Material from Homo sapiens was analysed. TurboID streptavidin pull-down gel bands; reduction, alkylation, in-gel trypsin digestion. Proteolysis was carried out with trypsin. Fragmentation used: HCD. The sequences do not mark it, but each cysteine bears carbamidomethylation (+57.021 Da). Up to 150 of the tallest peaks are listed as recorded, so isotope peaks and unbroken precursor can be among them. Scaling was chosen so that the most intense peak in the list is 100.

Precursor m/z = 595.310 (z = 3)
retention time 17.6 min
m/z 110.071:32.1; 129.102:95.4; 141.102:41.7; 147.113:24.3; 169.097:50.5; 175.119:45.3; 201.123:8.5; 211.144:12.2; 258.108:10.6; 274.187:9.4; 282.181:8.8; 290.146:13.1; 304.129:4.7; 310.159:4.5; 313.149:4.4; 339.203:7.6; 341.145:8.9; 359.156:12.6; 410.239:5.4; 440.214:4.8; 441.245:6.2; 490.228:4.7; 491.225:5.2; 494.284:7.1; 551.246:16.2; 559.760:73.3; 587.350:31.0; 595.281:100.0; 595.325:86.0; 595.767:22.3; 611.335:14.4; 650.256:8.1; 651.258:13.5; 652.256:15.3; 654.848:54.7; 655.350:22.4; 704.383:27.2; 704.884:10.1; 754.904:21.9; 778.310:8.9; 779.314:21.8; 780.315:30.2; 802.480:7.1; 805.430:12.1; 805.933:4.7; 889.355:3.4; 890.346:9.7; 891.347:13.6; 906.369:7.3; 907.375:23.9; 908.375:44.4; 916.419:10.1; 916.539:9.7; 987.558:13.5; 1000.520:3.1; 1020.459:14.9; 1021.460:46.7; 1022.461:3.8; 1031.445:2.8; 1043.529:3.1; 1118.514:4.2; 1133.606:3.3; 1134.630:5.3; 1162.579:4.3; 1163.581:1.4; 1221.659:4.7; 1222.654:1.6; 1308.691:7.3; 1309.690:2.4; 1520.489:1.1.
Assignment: SSTTVSSFANSKPGSAKK
Est. probability: 0.99
PTMs: none
Molecular formula: C75H126N22O28
Share of listed intensity explained: 31%
Order not fixed by the main ion series: A9-N10, S11-K12, P13-K17
Peak annotations: 129.102 y(1)-H2O, 654.848 y(13) 2+, 587.350 y(6), 704.383 y(14) 2+, 147.113 y(1), 655.350 y(13) 2+ M+1, 754.904 y(15) 2+, 611.335 y(12) 2+, 987.558 y(10), 359.156 b(4)-H2O, 805.430 y(16) 2+, 258.108 b(3)-H2O, 704.884 y(14) 2+ M+1, 1308.691 y(13), 494.284 y(10) 2+, 802.480 y(8), 441.245 internal-PGSAK, 1134.630 y(11), 805.933 y(16) 2+ M+1, 1221.659 y(12), 313.149 internal-PGSA, 1309.690 y(13) M+1, 1222.654 y(12) M+1